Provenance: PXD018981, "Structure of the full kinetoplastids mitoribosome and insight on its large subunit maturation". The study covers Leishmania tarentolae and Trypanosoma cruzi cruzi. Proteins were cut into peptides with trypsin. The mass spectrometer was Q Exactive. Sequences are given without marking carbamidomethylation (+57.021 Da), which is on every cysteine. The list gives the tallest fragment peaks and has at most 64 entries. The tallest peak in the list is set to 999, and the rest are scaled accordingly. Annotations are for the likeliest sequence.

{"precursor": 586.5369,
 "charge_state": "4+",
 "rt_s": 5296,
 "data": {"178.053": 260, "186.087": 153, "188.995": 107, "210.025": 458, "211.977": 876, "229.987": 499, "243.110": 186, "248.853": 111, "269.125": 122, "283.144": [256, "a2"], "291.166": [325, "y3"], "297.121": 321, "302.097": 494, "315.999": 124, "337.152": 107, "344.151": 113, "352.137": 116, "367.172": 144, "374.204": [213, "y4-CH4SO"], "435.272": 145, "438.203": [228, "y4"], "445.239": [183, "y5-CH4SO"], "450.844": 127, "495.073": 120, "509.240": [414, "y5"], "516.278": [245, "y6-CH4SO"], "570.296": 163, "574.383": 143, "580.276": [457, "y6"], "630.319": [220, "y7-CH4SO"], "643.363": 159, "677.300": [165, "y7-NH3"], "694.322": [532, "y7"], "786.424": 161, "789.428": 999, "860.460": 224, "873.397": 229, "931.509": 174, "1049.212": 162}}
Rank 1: FYQHRPSLASVDTFNAAM(+15.99)SGK
Confidence in the match: highly likely, 90%
Other candidates: none
Modified residues: oxidation on M18
Elemental formula: C103H155N29O32S
Calculated monoisotopic mass: 2342.1114 Da
Protein's organism: Leishmania tarentolae
Order not shown by the fragments: F1-F14, S19-K21